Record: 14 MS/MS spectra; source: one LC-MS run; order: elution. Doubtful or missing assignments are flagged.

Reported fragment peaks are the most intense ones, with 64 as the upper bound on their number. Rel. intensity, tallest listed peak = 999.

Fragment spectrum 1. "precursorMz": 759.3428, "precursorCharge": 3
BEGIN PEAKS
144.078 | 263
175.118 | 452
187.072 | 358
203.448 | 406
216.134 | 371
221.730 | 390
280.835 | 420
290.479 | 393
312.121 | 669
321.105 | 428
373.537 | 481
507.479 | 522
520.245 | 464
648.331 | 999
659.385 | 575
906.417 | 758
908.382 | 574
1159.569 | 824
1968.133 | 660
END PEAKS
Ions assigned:
175.118: y1+ +R
520.245: y4+ +SEE
648.331: y5+ +K
906.417: y7+ +EE
1159.569: y10+ +GPV
312.121: b3-NH3+
187.072: internal AD
216.134: internal SK
Leading candidate: QAEADESKEEGPVEEKSEER, probability 0.90
Formula: C91H146N26O42; Mass error: -1.0 ppm; Organism: Madurella mycetomatis; Measured neutral mass: 2275.007 Da; Order not fixed by the main ion series: Q1-E10, G11-V13, S17-E19

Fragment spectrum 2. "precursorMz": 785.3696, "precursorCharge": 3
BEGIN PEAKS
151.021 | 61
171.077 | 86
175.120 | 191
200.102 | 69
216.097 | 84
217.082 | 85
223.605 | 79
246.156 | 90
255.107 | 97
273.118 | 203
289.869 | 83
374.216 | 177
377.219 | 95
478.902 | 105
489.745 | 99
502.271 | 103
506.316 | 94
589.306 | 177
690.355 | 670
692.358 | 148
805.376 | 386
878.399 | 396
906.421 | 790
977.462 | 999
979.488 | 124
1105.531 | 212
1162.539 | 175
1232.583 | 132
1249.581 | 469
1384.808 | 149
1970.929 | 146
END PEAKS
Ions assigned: none
Leading candidate: no confident match
Measured neutral mass: 2353.087 Da

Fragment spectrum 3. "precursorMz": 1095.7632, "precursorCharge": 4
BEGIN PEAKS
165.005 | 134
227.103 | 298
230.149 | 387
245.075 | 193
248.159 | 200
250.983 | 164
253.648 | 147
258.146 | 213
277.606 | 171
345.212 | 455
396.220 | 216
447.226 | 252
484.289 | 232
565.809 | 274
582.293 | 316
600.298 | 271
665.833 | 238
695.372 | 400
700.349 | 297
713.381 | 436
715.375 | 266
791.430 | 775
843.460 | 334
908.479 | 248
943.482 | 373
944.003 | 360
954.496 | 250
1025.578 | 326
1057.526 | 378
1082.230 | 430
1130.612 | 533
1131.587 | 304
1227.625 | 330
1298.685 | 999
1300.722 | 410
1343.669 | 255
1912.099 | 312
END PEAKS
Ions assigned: none
Leading candidate: no peptide assigned
Measured neutral mass: 4379.024 Da

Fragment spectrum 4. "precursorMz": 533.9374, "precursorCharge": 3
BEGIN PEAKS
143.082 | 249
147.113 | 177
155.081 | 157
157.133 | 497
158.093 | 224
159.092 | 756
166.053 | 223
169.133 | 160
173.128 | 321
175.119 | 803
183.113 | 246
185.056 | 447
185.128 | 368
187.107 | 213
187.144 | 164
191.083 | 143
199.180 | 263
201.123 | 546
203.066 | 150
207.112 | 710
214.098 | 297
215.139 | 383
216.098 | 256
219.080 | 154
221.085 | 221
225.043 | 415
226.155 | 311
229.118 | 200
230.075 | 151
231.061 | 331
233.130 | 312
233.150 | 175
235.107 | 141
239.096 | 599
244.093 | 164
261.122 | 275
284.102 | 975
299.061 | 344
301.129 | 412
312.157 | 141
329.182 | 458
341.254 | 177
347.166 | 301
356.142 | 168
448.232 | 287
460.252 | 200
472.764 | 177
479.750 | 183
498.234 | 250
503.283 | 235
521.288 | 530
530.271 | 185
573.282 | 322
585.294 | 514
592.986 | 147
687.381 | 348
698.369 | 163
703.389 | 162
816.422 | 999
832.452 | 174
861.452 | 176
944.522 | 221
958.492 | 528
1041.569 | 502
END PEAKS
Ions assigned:
175.119: y1+ +R
448.232: y4+ +MAA
585.294: y5+ +H
698.369: y6+ +I
958.492: y8+ +PY
479.750: y8++
185.128: b2+ +AL
158.093: y1-NH3+
157.133: a2+
Leading candidate: ALVNDEPYIHMAAR, probability 0.98
Formula: C70H110N20O21S; Mass error: +1.8 ppm; Organism: Madurella mycetomatis; Measured neutral mass: 1598.790 Da; Order not fixed by the main ion series: A1-L2, V3-E6, P7-Y8, M11-A13

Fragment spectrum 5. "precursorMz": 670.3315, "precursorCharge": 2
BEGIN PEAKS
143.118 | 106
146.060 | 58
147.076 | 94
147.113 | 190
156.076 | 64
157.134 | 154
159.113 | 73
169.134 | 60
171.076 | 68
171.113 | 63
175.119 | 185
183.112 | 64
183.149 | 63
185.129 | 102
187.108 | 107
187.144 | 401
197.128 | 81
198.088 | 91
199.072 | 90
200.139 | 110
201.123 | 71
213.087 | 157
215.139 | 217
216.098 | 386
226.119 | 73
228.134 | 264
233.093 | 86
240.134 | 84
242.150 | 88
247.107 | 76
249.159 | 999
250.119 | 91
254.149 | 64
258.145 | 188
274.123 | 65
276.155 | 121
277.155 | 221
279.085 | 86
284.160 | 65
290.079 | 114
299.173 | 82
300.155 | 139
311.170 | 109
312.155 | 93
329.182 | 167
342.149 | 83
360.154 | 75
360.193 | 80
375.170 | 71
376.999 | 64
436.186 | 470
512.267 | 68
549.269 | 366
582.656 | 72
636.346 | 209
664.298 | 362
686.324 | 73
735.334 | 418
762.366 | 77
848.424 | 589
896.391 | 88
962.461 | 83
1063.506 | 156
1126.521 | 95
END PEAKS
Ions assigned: none
Leading candidate: no reliable match
Measured neutral mass: 1338.648 Da

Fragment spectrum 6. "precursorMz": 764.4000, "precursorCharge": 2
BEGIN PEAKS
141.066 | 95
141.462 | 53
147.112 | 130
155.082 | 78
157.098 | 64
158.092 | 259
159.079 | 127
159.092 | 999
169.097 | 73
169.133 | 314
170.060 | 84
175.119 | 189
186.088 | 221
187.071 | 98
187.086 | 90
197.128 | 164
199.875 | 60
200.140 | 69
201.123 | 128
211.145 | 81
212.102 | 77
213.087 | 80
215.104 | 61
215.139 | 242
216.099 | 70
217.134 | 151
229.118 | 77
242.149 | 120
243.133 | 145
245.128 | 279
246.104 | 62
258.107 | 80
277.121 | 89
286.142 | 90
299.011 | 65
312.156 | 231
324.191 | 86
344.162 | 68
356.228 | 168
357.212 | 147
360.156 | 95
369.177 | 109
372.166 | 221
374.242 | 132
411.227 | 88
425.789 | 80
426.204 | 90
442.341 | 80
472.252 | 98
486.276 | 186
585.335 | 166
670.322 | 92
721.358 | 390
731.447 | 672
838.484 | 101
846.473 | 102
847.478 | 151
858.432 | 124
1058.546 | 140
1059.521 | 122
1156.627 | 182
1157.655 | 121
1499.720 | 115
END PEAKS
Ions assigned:
147.112: y1+ +K
374.242: y3+ +QV
731.447: y6+ +PFI
846.473: y7+ +D
1156.627: y11+
186.088: b2+ +NA
372.166: b3+ +W
356.228: y3-H2O+
357.212: y3-NH3+
158.092: a2+
212.102: internal GGP
312.156: internal PVD
360.156: internal DPF
369.177: internal GPVD
159.092: imm. W
Leading candidate: NAWGGPVDPFIQVK, probability 0.90
Formula: C72H106N18O19; Mass error: -1.8 ppm; Organism: Madurella mycetomatis; Measured neutral mass: 1526.785 Da; Order not fixed by the main ion series: N1-A2, G4-V7, P9-I11, Q12-V13

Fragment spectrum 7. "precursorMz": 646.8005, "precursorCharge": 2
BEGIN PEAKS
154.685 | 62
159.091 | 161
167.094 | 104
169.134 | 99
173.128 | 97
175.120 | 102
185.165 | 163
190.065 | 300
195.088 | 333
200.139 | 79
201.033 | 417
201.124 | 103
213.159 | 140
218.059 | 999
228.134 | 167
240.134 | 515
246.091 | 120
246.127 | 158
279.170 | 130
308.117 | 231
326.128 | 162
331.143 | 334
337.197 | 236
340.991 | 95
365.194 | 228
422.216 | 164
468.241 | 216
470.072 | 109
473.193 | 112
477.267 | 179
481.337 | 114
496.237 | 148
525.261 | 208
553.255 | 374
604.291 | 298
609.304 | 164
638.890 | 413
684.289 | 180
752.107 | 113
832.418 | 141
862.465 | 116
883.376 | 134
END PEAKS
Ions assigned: none
Leading candidate: no confident match
Measured neutral mass: 1291.586 Da

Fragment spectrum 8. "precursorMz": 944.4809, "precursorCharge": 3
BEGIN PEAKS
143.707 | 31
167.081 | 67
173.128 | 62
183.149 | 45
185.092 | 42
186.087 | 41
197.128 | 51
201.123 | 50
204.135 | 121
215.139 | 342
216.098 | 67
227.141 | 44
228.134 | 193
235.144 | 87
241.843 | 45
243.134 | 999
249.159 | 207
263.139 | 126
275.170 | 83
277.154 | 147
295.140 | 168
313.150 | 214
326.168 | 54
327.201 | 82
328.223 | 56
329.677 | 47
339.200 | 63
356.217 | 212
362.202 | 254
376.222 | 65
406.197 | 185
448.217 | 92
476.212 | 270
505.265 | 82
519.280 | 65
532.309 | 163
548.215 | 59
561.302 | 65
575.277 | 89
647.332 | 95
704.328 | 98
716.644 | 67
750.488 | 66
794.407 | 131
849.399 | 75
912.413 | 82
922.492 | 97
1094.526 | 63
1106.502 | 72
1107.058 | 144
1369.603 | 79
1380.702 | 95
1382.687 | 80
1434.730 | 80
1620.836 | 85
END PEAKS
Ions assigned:
275.170: y2+ +QK
1620.836: y13+
243.134: b2+ +EL
356.217: b3+ +I
215.139: a2+
328.223: a3+
216.098: internal SAG
Leading candidate: ELIPSVSAGELDHYERVRATFEGQK, probability 0.60
Measured neutral mass: 2830.421 Da

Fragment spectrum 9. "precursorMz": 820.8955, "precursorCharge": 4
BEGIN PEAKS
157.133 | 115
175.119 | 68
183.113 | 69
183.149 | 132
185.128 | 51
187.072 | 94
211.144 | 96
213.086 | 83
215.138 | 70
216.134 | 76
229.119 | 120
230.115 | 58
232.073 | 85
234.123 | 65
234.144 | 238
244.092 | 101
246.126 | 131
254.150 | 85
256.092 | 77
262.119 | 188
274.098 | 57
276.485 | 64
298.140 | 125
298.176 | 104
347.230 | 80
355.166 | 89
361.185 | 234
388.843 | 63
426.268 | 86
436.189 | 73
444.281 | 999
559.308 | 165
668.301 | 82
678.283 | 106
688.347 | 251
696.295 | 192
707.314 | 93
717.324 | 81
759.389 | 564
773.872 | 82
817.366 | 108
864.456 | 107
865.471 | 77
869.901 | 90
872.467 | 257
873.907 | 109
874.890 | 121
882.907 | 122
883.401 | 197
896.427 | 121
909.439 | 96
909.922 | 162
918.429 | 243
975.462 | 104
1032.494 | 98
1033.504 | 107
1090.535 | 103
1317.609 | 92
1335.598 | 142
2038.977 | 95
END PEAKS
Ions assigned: none
Leading candidate: no confident match
Measured neutral mass: 3279.553 Da

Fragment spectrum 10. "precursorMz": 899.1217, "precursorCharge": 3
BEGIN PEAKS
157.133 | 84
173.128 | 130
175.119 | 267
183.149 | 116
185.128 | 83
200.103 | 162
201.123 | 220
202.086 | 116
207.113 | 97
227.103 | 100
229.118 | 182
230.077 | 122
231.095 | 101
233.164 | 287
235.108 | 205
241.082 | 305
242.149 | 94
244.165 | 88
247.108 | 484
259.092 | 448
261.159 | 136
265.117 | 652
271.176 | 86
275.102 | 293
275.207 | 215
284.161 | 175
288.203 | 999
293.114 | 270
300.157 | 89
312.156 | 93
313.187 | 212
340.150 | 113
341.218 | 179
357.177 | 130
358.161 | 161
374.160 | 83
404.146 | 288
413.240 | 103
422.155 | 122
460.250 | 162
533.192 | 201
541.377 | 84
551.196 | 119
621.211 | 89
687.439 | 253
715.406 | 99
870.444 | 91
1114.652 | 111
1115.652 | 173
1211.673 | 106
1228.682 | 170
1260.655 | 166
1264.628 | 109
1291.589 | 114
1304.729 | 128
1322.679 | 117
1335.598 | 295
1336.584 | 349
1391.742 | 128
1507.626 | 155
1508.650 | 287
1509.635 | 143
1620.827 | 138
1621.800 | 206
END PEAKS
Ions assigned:
275.207: y2+ +KK
687.439: y6+
1114.652: y10+
1228.682: y11+ +N
1391.742: y12+ +Y
1620.827: y14+ +DN
293.114: b2+ +EY
422.155: b3+ +E
551.196: b4+ +E
1211.673: y11-NH3+
275.102: b2-H2O+
404.146: b3-H2O+
533.192: b4-H2O+
265.117: a2+
300.157: internal LGE
313.187: internal LAQ
340.150: internal EEV-H2O
357.177: internal QID
358.161: internal EEV
413.240: internal EVLA
Leading candidate: EYEEVLAQIDNYNGEQLGELIKK, probability 0.90
Formula: C119H187N29O42; Mass error: +1.6 ppm; Organism: Madurella mycetomatis; Measured neutral mass: 2694.343 Da; Order not fixed by the main ion series: E1-Y2, V5-I9, D10-N11, G14-L17, G18-I21

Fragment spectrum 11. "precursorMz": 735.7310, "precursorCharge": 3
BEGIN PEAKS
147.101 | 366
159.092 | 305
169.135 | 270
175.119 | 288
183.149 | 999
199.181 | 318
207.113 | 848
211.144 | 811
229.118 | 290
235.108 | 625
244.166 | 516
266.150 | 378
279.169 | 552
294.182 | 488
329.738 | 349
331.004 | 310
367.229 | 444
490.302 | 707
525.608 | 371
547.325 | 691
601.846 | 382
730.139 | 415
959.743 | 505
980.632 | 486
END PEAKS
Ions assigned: none
Leading candidate: unknown
Measured neutral mass: 2204.171 Da

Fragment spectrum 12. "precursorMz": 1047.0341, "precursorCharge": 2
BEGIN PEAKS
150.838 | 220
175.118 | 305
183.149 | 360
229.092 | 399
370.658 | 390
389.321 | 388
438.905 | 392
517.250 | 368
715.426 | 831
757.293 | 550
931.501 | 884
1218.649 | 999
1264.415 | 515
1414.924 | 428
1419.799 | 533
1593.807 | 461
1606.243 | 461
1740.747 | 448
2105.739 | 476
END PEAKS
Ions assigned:
175.118: y1+ +R
715.426: y5+
931.501: y7+ +TD
1218.649: y10+ +SSI
1593.807: y13+ +NNF
Leading candidate: TSTPLNNFSSITDLIQWR, probability 0.90
Formula: C93H145N25O30; Mass error: -2.5 ppm; Organism: Madurella mycetomatis; Measured neutral mass: 2092.054 Da; Order not fixed by the main ion series: T1-L5, N6-F8, S9-I11, T12-D13, L14-W17

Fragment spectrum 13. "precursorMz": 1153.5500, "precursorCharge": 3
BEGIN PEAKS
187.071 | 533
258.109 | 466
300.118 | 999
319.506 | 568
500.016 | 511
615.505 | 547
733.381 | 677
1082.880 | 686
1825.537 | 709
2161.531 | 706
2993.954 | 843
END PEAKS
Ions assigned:
733.381: y11++
187.071: b2+ +AD
258.109: b3+ +A
Leading candidate: ADAEGRPM[Oxidation]YLESSSQANVAYYEKFGFEVKR, probability 0.60
Measured neutral mass: 3457.628 Da

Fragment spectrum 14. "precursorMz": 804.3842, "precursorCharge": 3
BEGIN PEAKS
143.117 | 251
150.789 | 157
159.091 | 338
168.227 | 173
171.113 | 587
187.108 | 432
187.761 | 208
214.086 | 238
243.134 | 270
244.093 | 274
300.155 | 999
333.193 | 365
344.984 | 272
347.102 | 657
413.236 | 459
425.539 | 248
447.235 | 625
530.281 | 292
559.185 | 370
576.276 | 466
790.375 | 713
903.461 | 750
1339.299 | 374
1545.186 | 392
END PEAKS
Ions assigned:
333.193: y2+ +WK
447.235: y3+ +N
576.276: y4+ +E
790.375: y6+ +DV
903.461: y7+ +I
559.185: b5-H2O+
347.102: internal C[Carbamidomethyl]GE
159.091: imm. W
Leading candidate: ETC[Carbamidomethyl]GEYVLDGVVSVIDVENWK, probability 0.90
Formula: C106H163N25O37S; Mass error: -2.3 ppm; Organism: Madurella mycetomatis; Measured neutral mass: 2410.131 Da; Order not fixed by the main ion series: E1-V14, D16-V17, W20-K21

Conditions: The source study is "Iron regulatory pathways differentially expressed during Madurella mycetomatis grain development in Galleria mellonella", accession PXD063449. In terms of species, the sample is from Madurella mycetomatis. Recorded for this sample: strain: MM55; material: mycelia; treatment: iron limitation; time: 7 days; medium: iron-deplete yeast nitrogen base with glucose and glutamine, pH 6.5; extract: SDS lysate, FASP tryptic digest. The digesting enzyme was trypsin. Which instrument and fragmentation? Q Exactive and HCD.